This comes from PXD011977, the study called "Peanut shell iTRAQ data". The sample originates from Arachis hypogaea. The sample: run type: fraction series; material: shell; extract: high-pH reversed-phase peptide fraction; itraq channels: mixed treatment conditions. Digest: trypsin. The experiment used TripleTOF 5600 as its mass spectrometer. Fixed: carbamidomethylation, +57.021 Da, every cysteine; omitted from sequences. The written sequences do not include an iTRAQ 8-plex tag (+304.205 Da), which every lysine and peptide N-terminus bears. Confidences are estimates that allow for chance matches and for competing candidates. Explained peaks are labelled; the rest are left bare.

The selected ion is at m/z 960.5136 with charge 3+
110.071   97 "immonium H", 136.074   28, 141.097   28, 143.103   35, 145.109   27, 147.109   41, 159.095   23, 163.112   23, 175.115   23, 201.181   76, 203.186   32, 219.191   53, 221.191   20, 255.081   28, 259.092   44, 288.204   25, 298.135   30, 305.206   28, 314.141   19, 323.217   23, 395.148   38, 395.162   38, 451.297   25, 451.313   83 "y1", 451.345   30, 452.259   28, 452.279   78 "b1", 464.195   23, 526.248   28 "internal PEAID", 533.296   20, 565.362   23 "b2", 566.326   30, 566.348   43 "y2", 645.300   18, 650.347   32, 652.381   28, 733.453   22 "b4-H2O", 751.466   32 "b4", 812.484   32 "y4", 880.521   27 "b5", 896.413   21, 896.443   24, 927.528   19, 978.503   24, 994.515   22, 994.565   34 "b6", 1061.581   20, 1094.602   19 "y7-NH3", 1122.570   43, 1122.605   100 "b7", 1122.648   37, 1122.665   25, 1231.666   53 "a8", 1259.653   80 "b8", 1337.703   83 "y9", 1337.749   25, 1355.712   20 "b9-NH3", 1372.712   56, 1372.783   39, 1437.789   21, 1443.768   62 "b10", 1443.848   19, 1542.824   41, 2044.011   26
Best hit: FISVENQHLAVPEAIDFVDK, 99%
Modifications: only the fixed ones | Precursor mass error: -17.4 ppm | Intensity explained: 40% | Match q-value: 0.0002 | Precursor neutral mass: 2878.519 Da | Order taken from the database: S3-V4, L9-A10, P12-D16, F17-V18